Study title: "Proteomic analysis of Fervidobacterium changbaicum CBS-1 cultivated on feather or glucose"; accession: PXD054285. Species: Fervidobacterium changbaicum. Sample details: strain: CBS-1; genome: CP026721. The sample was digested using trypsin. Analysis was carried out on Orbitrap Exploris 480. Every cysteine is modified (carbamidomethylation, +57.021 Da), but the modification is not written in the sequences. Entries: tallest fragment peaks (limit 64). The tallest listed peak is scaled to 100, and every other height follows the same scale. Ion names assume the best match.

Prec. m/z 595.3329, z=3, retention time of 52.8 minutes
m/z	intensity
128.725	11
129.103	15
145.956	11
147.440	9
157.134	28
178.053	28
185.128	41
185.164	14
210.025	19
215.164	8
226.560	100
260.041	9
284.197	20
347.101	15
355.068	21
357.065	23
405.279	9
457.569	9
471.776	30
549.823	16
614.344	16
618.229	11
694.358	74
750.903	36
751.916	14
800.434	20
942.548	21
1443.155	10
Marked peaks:
y9 942.548
y9^2 471.776
y11^2 549.823
y12^2 614.344
y13^2 694.358
y14^2 750.903
y15^2 800.434
b2 185.128
b3 284.197
a2 157.134
int(CQ[+0.9840]G) 347.101
Best candidate: AIVICQ[+0.9840]GVPGTTAAIRR, 90%
Calculated mass: 1782.9774 Da | Matched intensity: 50% | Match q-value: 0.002 | Neutral mass: 1782.977 Da | Residues the ladder does not order: A1-I2, G7-V8, P9-R17